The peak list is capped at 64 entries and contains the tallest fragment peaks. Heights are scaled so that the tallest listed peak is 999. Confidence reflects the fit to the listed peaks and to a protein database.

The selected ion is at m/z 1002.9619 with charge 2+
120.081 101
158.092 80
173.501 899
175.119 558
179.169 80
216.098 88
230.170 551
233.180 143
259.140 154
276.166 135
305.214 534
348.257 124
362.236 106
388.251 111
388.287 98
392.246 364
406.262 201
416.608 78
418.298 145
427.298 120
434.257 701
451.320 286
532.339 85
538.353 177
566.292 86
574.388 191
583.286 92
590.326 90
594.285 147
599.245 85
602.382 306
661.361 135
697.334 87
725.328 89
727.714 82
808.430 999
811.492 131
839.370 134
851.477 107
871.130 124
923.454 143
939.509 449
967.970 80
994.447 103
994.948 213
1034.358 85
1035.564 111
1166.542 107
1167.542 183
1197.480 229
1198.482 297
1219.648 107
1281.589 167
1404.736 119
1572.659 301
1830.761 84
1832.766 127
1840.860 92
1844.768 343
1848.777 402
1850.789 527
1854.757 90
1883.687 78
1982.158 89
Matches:
1. (+304.21)-EC(+57.02)MNGGEDFASQVTR (fairly high)
Modifications: a TMTpro tag on the N-terminus and carbamidomethylation on C2
Chemical formula: C75[13C]7H130N22[15N]2O30S2
Precursor mass error: +4.5 ppm
Share of listed intensity explained: 40%
Bond coverage: 10 of 14
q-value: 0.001
Protein match: RCG46046 (Astn1, A6ID38)
Residues: 256-270
Precursor neutral mass: 2003.909 Da
Residues whose order the peaks leave open: G5-E7, S11-V13
Marked peaks:
* 175.119 = y1 +R
* 276.166 = y2 +T
* 590.326 = y5 +SQV
* 661.361 = y6 +A
* 808.430 = y7 +F
* 923.454 = y8 +D
* 1166.542 = y11 +GGE
* 434.257 = b1 +(+304.21)-E
* 594.285 = b2 +C(+57.02)
* 725.328 = b3 +M
* 839.370 = b4 +N
* 1197.480 = b8
* 158.092 = y1-NH3
* 259.140 = y2-NH3
* 406.262 = a1
* 566.292 = a2
* 697.334 = a3
* 994.447 = prec-NH3++
* 120.081 = imm. F
* 305.214 = whole tag
* 994.948 = prec-NH3++ 13C
* 1198.482 = b8 13C

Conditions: The sample derives from Rattus norvegicus. Sample conditions: material: whole brain. Enzyme used for proteolysis: trypsin. Spectra from Orbitrap Fusion, fragmentation method HCD.